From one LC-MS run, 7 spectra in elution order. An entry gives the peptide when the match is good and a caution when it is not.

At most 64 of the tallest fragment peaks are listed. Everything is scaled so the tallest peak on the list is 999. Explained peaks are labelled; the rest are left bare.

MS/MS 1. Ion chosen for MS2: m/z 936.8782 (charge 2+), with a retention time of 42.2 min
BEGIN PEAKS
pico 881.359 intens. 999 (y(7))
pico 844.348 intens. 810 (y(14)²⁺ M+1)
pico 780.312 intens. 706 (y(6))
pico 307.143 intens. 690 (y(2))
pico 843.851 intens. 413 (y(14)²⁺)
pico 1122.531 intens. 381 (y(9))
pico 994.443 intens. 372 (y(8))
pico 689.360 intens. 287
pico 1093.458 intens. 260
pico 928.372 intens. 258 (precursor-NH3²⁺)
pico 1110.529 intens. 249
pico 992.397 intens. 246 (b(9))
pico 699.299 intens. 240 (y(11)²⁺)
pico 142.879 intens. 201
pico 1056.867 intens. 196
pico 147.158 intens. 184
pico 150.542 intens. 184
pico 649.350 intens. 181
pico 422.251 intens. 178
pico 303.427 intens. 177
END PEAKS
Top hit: ADSSDC(cam)DKITGQC(cam)QC(cam)K
Est. probability: 90%
Cleavages seen: 7 of 15
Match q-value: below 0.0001
Order not fixed by the main ion series: A1-D2, S3-D5, C6-D7, G11-Q14, C15-K16

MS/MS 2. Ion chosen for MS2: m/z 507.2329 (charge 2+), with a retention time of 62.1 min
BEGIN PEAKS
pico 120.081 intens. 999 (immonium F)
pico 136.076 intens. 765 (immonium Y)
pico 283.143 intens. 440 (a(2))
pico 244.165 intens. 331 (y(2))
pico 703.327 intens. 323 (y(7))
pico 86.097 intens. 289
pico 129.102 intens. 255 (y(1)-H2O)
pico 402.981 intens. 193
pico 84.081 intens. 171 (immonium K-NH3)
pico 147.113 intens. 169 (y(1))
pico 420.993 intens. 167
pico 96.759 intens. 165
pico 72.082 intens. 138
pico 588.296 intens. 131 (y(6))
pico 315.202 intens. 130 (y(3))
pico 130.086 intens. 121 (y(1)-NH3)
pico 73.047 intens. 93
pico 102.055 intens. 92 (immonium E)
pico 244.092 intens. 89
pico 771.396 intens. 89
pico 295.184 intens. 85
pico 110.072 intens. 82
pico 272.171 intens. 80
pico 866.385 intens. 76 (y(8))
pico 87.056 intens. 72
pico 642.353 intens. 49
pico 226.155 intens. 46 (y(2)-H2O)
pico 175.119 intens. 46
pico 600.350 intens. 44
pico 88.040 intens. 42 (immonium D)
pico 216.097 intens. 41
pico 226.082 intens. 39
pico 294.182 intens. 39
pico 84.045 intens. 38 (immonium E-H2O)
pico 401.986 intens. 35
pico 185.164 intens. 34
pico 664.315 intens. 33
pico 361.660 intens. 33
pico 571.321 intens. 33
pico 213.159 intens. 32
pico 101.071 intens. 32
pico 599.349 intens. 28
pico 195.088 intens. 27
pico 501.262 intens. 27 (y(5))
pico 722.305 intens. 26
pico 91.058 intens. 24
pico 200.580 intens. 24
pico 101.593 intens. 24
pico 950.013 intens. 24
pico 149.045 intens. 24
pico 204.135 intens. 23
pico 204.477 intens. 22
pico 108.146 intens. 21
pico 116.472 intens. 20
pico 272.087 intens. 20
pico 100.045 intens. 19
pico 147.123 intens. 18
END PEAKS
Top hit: FYDSGEAPK
Est. probability: 99%
Cleavages seen: 7 of 8
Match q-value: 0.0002
Order not fixed by the main ion series: G5-E6

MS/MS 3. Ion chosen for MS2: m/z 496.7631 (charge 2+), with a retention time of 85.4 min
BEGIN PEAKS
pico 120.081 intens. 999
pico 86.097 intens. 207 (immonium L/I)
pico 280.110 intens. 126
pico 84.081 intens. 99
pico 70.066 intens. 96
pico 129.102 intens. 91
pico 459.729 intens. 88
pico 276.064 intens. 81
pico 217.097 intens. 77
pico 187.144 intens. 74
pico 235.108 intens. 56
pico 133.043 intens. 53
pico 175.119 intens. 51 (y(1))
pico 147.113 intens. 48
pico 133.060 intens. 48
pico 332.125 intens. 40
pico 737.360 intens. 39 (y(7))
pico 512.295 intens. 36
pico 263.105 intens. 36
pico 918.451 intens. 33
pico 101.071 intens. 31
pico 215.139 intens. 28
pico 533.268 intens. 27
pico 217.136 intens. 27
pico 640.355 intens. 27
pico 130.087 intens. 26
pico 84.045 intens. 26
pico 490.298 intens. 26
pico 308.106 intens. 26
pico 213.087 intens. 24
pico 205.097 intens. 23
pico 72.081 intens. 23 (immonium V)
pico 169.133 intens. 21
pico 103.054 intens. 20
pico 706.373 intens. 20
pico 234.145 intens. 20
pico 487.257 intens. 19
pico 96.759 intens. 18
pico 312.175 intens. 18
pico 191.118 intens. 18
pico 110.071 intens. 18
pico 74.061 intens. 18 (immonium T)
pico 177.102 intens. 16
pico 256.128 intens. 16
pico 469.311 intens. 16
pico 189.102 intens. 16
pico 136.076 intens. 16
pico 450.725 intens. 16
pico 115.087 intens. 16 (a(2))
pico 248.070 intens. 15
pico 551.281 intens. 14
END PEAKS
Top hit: AAIGSVSTMR
Est. probability: 60%
Alternatives: FGFQTVHR via the M+1 peak [5%]

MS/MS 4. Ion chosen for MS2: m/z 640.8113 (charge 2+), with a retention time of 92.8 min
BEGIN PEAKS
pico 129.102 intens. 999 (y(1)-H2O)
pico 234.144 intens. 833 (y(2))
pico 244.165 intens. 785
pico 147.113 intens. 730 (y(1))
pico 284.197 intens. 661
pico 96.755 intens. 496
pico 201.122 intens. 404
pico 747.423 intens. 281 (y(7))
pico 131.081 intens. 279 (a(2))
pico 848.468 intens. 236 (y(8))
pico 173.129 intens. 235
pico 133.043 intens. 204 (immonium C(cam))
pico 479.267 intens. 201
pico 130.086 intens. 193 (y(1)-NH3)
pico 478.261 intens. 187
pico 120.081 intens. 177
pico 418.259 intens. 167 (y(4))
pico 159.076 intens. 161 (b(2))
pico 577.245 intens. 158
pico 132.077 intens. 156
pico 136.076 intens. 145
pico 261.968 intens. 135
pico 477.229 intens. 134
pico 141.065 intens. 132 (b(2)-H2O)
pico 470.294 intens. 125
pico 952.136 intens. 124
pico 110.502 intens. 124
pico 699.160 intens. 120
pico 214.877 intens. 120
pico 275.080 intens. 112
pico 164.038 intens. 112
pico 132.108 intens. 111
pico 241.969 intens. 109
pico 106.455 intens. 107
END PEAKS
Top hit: GTNC(cam)TSLEAISK
Est. probability: 99%
Cleavages seen: 6 of 11
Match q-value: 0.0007
Order not fixed by the main ion series: G1-T2, N3-C4, S6-E8, A9-I10

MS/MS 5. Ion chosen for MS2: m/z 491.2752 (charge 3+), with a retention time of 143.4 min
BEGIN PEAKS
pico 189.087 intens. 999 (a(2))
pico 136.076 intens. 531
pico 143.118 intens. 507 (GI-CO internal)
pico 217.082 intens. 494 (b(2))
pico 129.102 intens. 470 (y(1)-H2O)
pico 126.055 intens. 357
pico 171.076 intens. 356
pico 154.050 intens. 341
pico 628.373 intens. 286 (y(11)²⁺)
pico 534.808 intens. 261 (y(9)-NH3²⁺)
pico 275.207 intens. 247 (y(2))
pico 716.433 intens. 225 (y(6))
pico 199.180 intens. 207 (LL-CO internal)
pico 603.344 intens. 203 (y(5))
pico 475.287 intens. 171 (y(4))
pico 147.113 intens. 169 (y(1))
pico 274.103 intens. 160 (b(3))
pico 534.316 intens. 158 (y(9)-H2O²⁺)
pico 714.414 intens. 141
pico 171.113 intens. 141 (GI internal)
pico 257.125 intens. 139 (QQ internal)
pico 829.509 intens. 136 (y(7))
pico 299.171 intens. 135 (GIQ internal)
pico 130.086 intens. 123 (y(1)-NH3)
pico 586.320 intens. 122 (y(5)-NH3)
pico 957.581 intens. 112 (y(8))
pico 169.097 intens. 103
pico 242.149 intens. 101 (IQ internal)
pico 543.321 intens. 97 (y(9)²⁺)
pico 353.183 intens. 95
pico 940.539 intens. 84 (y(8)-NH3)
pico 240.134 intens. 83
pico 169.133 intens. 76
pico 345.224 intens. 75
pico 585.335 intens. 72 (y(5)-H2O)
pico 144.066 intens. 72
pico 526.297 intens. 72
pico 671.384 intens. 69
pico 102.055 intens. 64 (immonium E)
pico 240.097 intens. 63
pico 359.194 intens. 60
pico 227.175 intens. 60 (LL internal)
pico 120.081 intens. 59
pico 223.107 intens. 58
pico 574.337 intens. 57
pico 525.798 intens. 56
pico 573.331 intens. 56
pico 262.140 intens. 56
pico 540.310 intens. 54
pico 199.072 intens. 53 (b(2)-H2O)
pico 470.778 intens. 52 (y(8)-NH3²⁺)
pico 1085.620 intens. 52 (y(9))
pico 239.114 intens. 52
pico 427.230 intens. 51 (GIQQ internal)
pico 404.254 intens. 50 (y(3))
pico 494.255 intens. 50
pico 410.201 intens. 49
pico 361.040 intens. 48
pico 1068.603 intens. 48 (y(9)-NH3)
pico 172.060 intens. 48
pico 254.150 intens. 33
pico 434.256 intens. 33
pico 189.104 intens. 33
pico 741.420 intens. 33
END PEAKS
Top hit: SEGIQQLLQAEKK
Est. probability: 99%
Cleavages seen: 11 of 12
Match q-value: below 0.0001
Order not fixed by the main ion series: S1-E2

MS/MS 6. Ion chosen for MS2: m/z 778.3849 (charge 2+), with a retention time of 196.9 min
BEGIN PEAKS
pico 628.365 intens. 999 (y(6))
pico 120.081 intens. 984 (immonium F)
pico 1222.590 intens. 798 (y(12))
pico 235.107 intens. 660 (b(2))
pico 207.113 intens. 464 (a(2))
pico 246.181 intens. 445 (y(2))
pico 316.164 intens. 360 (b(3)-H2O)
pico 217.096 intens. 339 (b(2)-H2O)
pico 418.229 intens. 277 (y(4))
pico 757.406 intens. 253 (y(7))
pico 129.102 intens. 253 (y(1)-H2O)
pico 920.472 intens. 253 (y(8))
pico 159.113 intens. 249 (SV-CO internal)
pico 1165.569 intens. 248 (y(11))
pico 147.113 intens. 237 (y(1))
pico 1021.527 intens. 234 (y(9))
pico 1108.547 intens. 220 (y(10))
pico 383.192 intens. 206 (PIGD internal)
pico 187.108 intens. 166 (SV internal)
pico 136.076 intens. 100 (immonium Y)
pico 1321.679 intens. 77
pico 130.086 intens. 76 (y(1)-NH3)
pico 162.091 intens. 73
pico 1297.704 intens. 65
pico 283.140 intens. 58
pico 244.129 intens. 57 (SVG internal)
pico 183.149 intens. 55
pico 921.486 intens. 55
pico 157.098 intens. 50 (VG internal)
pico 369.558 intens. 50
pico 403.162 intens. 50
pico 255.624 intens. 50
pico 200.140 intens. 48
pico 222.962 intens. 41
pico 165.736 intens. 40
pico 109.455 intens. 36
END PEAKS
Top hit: FSVGGSTYEPIGDVK
Est. probability: 99%
Cleavages seen: 11 of 14
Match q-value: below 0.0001
Order not fixed by the main ion series: F1-S2, P10-I11, G12-D13

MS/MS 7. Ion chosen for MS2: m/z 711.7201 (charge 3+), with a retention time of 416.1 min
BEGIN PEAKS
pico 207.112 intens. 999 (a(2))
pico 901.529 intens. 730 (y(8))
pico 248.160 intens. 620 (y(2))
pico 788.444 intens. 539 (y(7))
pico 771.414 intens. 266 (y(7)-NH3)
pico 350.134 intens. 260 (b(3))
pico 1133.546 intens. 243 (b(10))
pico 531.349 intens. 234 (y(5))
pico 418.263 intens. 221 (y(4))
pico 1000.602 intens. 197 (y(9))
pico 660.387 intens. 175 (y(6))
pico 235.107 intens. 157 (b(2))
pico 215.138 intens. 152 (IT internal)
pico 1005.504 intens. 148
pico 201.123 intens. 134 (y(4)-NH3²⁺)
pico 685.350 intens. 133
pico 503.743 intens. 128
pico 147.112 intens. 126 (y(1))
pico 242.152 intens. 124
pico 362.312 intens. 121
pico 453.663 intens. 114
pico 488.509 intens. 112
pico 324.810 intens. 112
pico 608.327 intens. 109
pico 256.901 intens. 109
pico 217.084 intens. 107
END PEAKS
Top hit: SFDVKDALEQVIQELGITK
Est. probability: 99%
Cleavages seen: 10 of 18
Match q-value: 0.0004
Order not fixed by the main ion series: S1-F2, V4-Q10, G16-I17

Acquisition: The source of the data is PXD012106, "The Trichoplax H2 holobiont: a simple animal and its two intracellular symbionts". The sample was prepared from Trichoplax sp. H2. The digesting enzyme was trypsin. The instrument in this experiment was Q Exactive; ions were fragmented by HCD.